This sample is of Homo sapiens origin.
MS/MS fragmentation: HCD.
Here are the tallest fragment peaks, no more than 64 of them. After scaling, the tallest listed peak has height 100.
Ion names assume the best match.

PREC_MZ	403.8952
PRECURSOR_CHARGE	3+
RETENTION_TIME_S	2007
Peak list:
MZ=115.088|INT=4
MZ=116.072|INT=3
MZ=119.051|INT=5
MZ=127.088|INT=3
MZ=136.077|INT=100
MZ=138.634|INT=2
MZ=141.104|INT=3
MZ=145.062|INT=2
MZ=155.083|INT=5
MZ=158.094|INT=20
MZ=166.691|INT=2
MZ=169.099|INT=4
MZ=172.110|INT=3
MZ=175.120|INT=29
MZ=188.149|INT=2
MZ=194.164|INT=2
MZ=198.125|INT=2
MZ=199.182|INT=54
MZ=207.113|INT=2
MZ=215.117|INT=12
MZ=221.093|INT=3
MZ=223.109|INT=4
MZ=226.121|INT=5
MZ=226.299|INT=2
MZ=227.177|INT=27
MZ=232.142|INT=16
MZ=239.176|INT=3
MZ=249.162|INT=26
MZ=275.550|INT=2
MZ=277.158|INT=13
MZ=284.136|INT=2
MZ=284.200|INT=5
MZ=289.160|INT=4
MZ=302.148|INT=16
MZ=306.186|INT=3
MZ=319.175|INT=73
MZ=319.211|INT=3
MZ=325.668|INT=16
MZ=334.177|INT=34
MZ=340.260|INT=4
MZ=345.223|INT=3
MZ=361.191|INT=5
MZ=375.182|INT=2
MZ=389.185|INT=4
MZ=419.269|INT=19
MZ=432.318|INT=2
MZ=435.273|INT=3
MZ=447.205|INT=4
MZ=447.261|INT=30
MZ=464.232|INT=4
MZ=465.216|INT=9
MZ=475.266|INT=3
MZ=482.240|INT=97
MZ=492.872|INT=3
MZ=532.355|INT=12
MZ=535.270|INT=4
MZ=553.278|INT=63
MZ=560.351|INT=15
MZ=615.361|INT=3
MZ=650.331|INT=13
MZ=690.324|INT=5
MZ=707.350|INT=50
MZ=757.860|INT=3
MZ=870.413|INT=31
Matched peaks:
- 175.120: y1
- 232.142: y2
- 319.175: y3
- 482.240: y4
- 553.278: y5
- 650.331: y6
- 325.668: y6^2
- 707.350: y7
- 870.413: y8
- 227.177: b2
- 340.260: b3
- 560.351: b5
- 158.094: y1-NH3
- 215.117: y2-NH3
- 302.148: y3-NH3
- 464.232: y4-H2O
- 465.216: y4-NH3
- 535.270: y5-H2O
- 690.324: y7-NH3
- 199.182: a2
- 532.355: a5
- 127.088: internal GP-CO
- 141.104: internal PA-CO
- 145.062: internal SG
- 155.083: internal GP
- 169.099: internal PA
- 221.093: internal YG
- 226.121: internal GPA
- 249.162: internal IY-CO
- 277.158: internal IY
- 334.177: internal IYG
- 389.185: internal YGPA
- 447.261: internal IIYG
- 136.077: immonium Y
Call: IIIYGPAYSGR [confident]
Modified residues: none; Calculated mass: 1208.6554 Da; Error: +6.9 ppm; Cleavages seen: 9 of 10; Observed mass: 1208.664 Da